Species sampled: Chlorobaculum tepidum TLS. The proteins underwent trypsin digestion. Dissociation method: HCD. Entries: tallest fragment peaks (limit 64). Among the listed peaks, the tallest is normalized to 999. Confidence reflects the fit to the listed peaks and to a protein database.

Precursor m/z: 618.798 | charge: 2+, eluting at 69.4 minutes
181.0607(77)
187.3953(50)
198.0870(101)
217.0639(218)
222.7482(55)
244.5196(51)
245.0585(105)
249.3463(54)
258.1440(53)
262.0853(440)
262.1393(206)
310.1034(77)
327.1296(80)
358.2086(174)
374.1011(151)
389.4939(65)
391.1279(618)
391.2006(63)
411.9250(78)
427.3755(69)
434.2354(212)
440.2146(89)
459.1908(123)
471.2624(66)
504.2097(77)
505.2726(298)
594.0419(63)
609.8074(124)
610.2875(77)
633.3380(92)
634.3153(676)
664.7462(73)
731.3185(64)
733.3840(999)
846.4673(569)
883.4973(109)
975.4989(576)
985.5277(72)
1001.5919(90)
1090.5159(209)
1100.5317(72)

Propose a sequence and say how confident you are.
M(ox)NELVEAATRS (confidence 0.99)

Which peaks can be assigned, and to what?
ion	m/z
b2-CH4SO	198.0870
b2-NH3	245.0585
b2	262.0853
b3-CH4SO	327.1296
b3-NH3	374.1011
b3	391.1279
y4	434.2354
b4-CH4SO	440.2146
b4	504.2097
y5	505.2726
precursor-NH3^2	610.2875
y6	634.3153
y7	733.3840
y8	846.4673